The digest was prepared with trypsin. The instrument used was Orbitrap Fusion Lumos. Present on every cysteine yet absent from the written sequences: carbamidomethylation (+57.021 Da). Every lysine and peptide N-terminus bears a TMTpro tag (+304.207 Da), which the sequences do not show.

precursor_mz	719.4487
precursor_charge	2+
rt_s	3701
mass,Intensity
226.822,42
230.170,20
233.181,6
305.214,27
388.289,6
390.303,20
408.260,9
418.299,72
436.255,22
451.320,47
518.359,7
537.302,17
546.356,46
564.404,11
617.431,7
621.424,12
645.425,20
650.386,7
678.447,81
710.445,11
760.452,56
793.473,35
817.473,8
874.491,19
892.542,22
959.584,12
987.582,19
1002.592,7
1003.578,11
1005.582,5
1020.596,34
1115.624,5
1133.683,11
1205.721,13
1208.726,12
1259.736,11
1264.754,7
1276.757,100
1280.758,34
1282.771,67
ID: LQVDGGLK
ID confidence: 99%
Elemental formula: C52[13C]14H114N12[15N]4O18; Monoisotopic mass: 1436.8848 Da; Explained intensity: 60%; Observed mass: 1436.883 Da; Order not fixed by the main ion series: none
Assignments:
678.447  y4
418.299  b1
760.452  b4
451.320  y1
546.356  b2
793.473  y5
1020.596  y7
305.214  intact tag
892.542  y6
645.425  b3
390.303  a1
874.491  b6
987.582  b7
621.424  y3
959.584  a7
564.404  y2
710.445  parent-H2O^2
1003.578  y7-NH3
817.473  b5
617.431  a3
1002.592  y7-H2O
518.359  a2